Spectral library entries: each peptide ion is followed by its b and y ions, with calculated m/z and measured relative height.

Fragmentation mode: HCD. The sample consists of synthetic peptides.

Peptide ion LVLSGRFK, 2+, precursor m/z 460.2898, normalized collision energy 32
1. 213.160 Th / 26 b2
2. 297.672 Th / 1 y5^2+
3. 354.214 Th / 12 y6^2+
4. 403.748 Th / 4 y7^2+
5. 507.304 Th / 8 y4
6. 594.336 Th / 44 y5
7. 707.420 Th / 100 y6
8. 806.488 Th / 10 y7

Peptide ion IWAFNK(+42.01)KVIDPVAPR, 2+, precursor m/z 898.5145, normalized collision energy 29
1. 175.119 Th / 1 y1
2. 272.172 Th / 11 y2
3. 300.171 Th / 10 b2
4. 343.209 Th / 5 y3
5. 371.208 Th / 10 b3
6. 539.330 Th / 100 y5
7. 582.859 Th / 3 y10^2+
8. 632.319 Th / 3 b5
9. 639.880 Th / 3 y11^2+
10. 654.357 Th / 10 y6
11. 713.414 Th / 10 y12^2+
12. 748.933 Th / 19 y13^2+
13. 767.441 Th / 15 y7
14. 802.425 Th / 7 b6
15. 841.972 Th / 10 y14^2+
16. 866.509 Th / 20 y8
17. 930.520 Th / 3 b7
18. 994.604 Th / 17 y9
19. 1029.588 Th / 9 b8
20. 1142.672 Th / 4 b9
21. 1164.710 Th / 9 y10
22. 1257.699 Th / 24 b10
23. 1278.753 Th / 10 y11
24. 1425.821 Th / 5 y12
25. 1496.858 Th / 6 y13

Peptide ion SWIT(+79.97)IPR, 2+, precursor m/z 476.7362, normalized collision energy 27
1. 175.119 Th / 4 y1
2. 272.172 Th / 36 y2
3. 274.119 Th / 100 b2
4. 340.181 Th / 9 y5^2+
5. 385.256 Th / 12 y3
6. 387.203 Th / 3 b3
7. 433.220 Th / 12 y6^2+
8. 566.270 Th / 6 y4
9. 679.354 Th / 17 y5

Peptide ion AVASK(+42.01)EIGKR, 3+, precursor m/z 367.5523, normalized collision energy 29
1. 171.113 Th / 39 b2
2. 175.119 Th / 27 y1
3. 303.214 Th / 6 y2
4. 329.182 Th / 7 b4
5. 360.235 Th / 50 y3
6. 386.737 Th / 52 y6^2+
7. 430.253 Th / 91 y7^2+
8. 465.772 Th / 96 y8^2+
9. 473.319 Th / 61 y4
10. 515.306 Th / 4 y9^2+
11. 602.362 Th / 100 y5
12. 772.468 Th / 41 y6
13. 859.500 Th / 19 y7
14. 930.537 Th / 3 y8

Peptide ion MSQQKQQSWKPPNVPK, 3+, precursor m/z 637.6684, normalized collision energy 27
1. 147.113 Th / 8 y1
2. 172.121 Th / 1 y3^2+
3. 219.080 Th / 10 b2
4. 244.166 Th / 41 y2
5. 277.668 Th / 2 y5^2+
6. 326.195 Th / 9 y6^2+
7. 343.234 Th / 3 y3
8. 347.138 Th / 6 b3
9. 390.242 Th / 4 y7^2+
10. 430.208 Th / 2 b7^2+
11. 475.197 Th / 5 b4
12. 483.282 Th / 9 y8^2+
13. 526.798 Th / 11 y9^2+
14. 554.330 Th / 2 y5
15. 566.764 Th / 2 b9^2+
16. 590.827 Th / 46 y10^2+
17. 603.292 Th / 2 b5
18. 630.811 Th / 7 b10^2+
19. 651.382 Th / 55 y6
20. 654.857 Th / 42 y11^2+
21. 718.904 Th / 100 y12^2+
22. 731.350 Th / 4 b6
23. 779.477 Th / 7 y7
24. 782.933 Th / 71 y13^2+
25. 784.886 Th / 8 b13^2+
26. 834.420 Th / 23 b14^2+
27. 846.963 Th / 30 y14^2+
28. 859.409 Th / 4 b7
29. 882.946 Th / 4 b15^2+
30. 890.479 Th / 16 y15^2+
31. 946.441 Th / 5 b8
32. 965.557 Th / 4 y8
33. 1052.589 Th / 2 y9
34. 1132.520 Th / 9 b9
35. 1260.615 Th / 4 b10

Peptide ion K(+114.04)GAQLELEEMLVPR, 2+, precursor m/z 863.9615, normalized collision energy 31
1. 175.119 Th / 8 y1
2. 272.172 Th / 100 y2
3. 300.167 Th / 17 b2
4. 371.240 Th / 21 y3
5. 484.324 Th / 12 y4
6. 499.262 Th / 28 b4
7. 612.346 Th / 30 b5
8. 615.365 Th / 22 y5
9. 741.389 Th / 21 b6
10. 744.407 Th / 29 y6
11. 854.473 Th / 11 b7
12. 873.450 Th / 43 y7
13. 983.516 Th / 7 b8
14. 986.534 Th / 58 y8
15. 1112.558 Th / 5 b9
16. 1115.577 Th / 67 y9
17. 1228.661 Th / 59 y10
18. 1243.599 Th / 7 b10
19. 1356.719 Th / 35 y11
20. 1427.756 Th / 22 y12
21. 1455.751 Th / 12 b12
22. 1484.778 Th / 21 y13

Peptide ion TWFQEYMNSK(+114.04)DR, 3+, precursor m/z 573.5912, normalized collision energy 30
1. 175.119 Th / 16 y1
2. 288.134 Th / 80 b2
3. 290.146 Th / 17 y2
4. 310.162 Th / 6 y4^2+
5. 367.183 Th / 5 y5^2+
6. 432.703 Th / 6 y6^2+
7. 435.203 Th / 6 b3
8. 514.235 Th / 6 y7^2+
9. 532.284 Th / 22 y3
10. 563.261 Th / 6 b4
11. 578.756 Th / 3 y8^2+
12. 619.316 Th / 53 y4
13. 642.786 Th / 6 y9^2+
14. 692.304 Th / 20 b5
15. 716.320 Th / 49 y10^2+
16. 733.359 Th / 100 y5
17. 809.359 Th / 2 y11^2+
18. 855.367 Th / 7 b6
19. 864.399 Th / 53 y6
20. 986.408 Th / 2 b7
21. 1027.463 Th / 38 y7
22. 1156.505 Th / 50 y8
23. 1284.564 Th / 2 y9

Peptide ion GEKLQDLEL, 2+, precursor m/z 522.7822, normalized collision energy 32
1. 132.102 Th / 100 y1
2. 187.071 Th / 9 b2
3. 261.145 Th / 3 y2
4. 315.166 Th / 12 b3
5. 336.172 Th / 9 b6^2+
6. 428.250 Th / 22 b4
7. 556.309 Th / 18 b5
8. 671.336 Th / 85 b6
9. 784.420 Th / 46 b7
10. 858.493 Th / 8 y7
11. 913.463 Th / 23 b8

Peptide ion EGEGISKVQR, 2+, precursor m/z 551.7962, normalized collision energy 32
1. 175.119 Th / 15 y1
2. 187.071 Th / 21 b2
3. 303.178 Th / 11 y2
4. 309.190 Th / 3 y5^2+
5. 373.135 Th / 4 b4
6. 394.243 Th / 17 y7^2+
7. 402.246 Th / 16 y3
8. 458.764 Th / 12 y8^2+
9. 487.275 Th / 18 y9^2+
10. 530.341 Th / 19 y4
11. 617.373 Th / 100 y5
12. 730.457 Th / 11 y6
13. 787.478 Th / 37 y7
14. 916.521 Th / 6 y8
15. 973.543 Th / 4 y9